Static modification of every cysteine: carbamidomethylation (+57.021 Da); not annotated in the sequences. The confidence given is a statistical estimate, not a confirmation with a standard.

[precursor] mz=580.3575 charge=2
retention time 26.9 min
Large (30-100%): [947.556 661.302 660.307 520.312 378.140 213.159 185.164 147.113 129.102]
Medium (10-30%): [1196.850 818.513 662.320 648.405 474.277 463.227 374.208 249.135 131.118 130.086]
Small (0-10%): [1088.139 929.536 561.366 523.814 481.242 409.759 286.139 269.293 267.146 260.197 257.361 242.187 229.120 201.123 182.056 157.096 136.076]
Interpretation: LVEGIKPYIK (confidence 0.99)
Formula: C56H94N12O14; Calculated mass: 1158.7012 Da
Fragment assignments: 147.113 is y1 | 260.197 is y2 | 520.312 is y4 | 648.405 is y5 | 818.513 is y7 | 409.759 is y7++ | 947.556 is y8 | 474.277 is y8++ | 523.814 is y9++ | 213.159 is b2 | 129.102 is y1-H2O | 130.086 is y1-NH3 | 242.187 is y2-H2O | 929.536 is y8-H2O | 185.164 is a2 | 201.123 is VE-CO internal | 229.120 is VE internal | 286.139 is VEG internal | 374.208 is PYI internal | 136.076 is imm. Y

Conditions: Conditions of this sample: organism: Plasmodium falciparum. enzyme=trypsin. Peptides were fragmented with HCD.